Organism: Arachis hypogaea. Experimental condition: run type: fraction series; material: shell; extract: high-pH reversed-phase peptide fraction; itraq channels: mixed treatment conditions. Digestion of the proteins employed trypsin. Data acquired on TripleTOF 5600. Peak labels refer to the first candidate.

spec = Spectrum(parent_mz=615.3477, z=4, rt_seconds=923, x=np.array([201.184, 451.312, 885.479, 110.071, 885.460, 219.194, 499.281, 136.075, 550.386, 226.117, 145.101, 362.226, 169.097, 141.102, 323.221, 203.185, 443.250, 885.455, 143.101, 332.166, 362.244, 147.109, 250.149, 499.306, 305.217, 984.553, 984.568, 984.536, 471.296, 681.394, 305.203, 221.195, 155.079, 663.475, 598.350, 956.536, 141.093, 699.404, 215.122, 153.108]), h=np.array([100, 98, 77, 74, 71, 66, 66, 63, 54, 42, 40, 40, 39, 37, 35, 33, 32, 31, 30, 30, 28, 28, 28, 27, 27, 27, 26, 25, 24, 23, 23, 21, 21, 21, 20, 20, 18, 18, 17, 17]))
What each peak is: 451.312: y1, 550.386: y2, 663.475: y3, 250.149: b2^2+, 598.350: b3, 699.404: b4, 885.479: b6, 984.536: b7, 681.394: b4-18, 471.296: a2, 956.536: a7, 110.071: Imm-H, 136.075: Imm-Y
Proposed peptide: (itraq8)-GHVTADVPQPGTPAYIVK(itraq8), probability 90%
Mods: an iTRAQ 8-plex tag on the N-terminus and an iTRAQ 8-plex tag on K18; Precursor error: -9.1 ppm; Matched intensity: 36%; Bonds covered: 8 of 17; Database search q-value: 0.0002; Order not shown by the fragments: G1-H2, A5-D6, P8-Y15